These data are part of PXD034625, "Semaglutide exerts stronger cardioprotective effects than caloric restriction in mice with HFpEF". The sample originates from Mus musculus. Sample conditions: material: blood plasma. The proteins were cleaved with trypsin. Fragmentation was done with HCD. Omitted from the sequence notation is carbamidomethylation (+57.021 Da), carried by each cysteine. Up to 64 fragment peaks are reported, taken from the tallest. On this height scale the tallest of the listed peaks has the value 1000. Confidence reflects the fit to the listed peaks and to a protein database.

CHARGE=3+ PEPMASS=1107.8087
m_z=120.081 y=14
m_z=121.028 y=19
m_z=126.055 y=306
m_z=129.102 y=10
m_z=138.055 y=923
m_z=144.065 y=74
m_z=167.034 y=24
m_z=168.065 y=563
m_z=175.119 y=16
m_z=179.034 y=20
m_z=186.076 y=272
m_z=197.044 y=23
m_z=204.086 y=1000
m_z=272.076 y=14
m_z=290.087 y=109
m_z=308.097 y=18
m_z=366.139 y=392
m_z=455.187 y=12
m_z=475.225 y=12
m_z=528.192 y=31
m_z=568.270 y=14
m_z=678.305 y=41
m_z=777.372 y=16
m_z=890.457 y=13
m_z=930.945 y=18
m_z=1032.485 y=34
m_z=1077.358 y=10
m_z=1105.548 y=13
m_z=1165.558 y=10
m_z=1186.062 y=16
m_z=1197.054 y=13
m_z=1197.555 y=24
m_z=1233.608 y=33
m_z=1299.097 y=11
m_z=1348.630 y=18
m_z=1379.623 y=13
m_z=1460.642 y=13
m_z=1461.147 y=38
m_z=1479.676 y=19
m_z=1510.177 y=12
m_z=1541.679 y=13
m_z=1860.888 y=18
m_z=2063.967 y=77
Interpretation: unknown
Neutral mass: 3320.404 Da